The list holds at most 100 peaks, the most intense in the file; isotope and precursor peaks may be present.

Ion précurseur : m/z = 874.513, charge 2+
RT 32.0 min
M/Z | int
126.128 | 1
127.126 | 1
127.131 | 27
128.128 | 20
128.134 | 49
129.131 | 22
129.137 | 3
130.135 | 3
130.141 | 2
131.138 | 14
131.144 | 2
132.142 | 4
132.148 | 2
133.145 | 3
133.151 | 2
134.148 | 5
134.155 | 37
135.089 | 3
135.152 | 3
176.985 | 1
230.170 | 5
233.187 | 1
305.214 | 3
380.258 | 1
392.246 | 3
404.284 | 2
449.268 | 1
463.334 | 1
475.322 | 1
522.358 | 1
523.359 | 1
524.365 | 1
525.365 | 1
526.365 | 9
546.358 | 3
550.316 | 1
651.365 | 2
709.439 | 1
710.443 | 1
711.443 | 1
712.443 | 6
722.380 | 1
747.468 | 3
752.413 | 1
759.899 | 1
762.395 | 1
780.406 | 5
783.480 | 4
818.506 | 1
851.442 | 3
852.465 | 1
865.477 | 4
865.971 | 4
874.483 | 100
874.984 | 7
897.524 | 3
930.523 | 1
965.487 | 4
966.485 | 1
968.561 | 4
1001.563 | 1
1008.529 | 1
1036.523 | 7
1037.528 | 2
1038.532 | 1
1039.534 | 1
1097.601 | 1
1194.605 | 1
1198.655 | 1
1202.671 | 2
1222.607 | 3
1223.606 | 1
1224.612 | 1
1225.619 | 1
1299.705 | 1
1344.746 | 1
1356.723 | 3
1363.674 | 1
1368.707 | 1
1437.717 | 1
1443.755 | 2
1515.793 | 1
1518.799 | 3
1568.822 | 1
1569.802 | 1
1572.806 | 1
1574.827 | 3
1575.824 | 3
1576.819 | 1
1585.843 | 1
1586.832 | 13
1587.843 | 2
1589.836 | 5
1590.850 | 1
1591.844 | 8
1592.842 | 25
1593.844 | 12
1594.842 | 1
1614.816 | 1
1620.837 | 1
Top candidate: (tmtpro)-VAAPATDAPQAK(tmtpro) (good)
Monoisotopic mass: 1747.0125 Da | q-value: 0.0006 | Protein's organism: Mus musculus | Neutral mass: 1747.011 Da | Termini: one end was not made by the enzyme
Fragment annotation:
128.134 tag reporter
134.155 tag reporter
127.131 tag reporter
129.131 tag reporter
128.128 tag reporter
131.138 tag reporter
134.148 tag reporter
132.142 tag reporter
135.152 tag reporter
747.468 y4
133.145 tag reporter
546.358 b3
130.135 tag reporter
129.137 tag reporter
305.214 intact tag
132.148 tag reporter
1202.671 y9
404.284 b1
131.144 tag reporter
130.141 tag reporter
133.151 tag reporter
1001.563 b8
127.126 tag reporter
475.322 b2
818.506 y5
1344.746 y11
126.128 tag reporter
522.358 y2
930.523 b7

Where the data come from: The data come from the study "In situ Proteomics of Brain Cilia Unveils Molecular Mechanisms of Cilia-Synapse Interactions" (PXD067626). In terms of species, the sample is from Mus musculus. Sample details: extract: streptavidin-enriched biotinylated proteins; fraction: fraction 6. Digestion of the proteins employed trypsin. Spectra were acquired by HCD fragmentation.